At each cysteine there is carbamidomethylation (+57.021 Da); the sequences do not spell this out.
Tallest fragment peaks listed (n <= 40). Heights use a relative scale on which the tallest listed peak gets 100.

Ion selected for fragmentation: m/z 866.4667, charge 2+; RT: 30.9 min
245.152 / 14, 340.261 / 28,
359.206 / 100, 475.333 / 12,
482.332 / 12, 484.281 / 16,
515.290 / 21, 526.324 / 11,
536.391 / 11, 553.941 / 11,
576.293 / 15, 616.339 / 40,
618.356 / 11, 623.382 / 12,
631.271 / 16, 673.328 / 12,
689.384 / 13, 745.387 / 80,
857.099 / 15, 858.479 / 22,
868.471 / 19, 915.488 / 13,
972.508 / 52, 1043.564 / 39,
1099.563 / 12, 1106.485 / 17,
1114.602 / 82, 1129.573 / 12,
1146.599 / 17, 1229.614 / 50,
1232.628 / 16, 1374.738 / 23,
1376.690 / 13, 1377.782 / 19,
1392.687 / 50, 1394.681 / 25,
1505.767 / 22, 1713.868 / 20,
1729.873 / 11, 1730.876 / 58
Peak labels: y11+ (1114.602), y13+ (1392.687), y12+ (1229.614), y10+ (1043.564), b3+ (340.261), y14+ (1505.767), b6+ (689.384), b5+ (618.356)
Interpretation: LLIYDASNR[Deamidated]ATGIPAR
P(correct): 0.40
Other candidates: something unlisted, 0.60

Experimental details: Species of origin: Homo sapiens. Cleaved with trypsin. Measured on maXis.